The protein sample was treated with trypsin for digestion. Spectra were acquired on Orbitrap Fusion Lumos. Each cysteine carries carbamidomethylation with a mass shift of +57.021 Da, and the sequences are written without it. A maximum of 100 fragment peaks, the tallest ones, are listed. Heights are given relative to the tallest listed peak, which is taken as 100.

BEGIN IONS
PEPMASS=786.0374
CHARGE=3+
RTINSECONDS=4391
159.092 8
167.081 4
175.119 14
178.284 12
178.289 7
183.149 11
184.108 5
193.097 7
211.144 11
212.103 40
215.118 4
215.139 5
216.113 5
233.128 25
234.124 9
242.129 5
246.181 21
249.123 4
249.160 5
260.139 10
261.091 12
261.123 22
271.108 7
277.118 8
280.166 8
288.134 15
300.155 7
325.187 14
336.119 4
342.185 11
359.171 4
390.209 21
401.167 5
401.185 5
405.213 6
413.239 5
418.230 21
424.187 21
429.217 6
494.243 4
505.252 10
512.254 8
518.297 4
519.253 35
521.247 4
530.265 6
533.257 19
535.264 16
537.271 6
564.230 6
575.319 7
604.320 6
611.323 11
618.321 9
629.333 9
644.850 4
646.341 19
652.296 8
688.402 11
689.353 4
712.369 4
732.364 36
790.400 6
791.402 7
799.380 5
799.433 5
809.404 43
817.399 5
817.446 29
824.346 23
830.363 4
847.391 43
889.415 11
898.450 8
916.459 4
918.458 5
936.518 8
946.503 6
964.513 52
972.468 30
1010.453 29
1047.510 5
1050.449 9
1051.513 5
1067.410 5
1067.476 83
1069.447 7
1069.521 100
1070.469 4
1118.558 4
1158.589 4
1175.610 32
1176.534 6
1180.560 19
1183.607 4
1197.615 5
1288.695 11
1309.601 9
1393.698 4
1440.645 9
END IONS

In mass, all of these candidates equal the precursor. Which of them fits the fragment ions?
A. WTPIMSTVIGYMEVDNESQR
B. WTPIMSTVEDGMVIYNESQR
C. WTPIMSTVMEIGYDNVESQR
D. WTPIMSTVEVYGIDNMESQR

Answer: C
Series b and y, matched ions: 8 for A, 7 for B, 16 for C and 7 for D.

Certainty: confident
Assigned peaks: 159.092 (immonium W), 175.119 (y(1)), 260.139 (a(2)), 288.134 (b(2)), 300.155 (int(EIG)), 336.119 (int(GYD)), 342.185 (int(PIM)), 390.209 (y(3)), 429.217 (int(PIMS)), 519.253 (y(4)), 530.265 (int(PIMST)), 618.321 (y(5)), 629.333 (int(PIMSTV)), 732.364 (y(6)), 799.380 (b(7)-18), 817.399 (b(7)), 830.363 (y(7)-17), 847.391 (y(7)), 898.450 (b(8)-18), 916.459 (b(8)), 1010.453 (y(8)), 1047.510 (b(9)), 1050.449 (y(9)-17), 1067.476 (y(9)), 1176.534 (b(10)), 1180.560 (y(10)), 1309.601 (y(11)), 1440.645 (y(12))